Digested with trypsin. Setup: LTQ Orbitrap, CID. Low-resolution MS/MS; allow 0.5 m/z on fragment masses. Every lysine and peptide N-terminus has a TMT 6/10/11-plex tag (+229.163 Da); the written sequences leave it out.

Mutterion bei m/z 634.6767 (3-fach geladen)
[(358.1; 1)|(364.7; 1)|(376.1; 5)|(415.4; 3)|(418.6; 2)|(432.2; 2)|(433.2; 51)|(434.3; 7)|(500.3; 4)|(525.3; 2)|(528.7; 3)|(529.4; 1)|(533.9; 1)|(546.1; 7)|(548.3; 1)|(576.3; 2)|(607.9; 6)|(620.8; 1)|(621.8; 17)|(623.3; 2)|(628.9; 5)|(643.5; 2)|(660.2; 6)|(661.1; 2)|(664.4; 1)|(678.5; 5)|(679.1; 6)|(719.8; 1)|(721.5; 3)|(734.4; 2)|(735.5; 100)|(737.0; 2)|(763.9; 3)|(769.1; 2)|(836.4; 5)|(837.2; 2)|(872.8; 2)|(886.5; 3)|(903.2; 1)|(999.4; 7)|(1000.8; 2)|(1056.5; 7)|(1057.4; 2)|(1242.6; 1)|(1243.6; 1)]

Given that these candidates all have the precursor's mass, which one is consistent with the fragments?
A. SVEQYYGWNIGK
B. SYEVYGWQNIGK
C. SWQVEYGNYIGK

SVEQYYGWNIGK (A). In terms of matched b and y ions, the counts are 11 for A, 5 for B and 3 for C.

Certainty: confident
Peak identities:
b10++: 735.5
y2: 433.2
b8++: 621.8
b6: 999.4
y2 isotope: 434.3
b7: 1056.5
y3: 546.1
y4: 660.2
b5: 836.4
y1: 376.1
b6++: 500.3
b11++: 763.9
b7++: 528.7
b7 isotope: 1057.4
y4 isotope: 661.1
b5 isotope: 837.2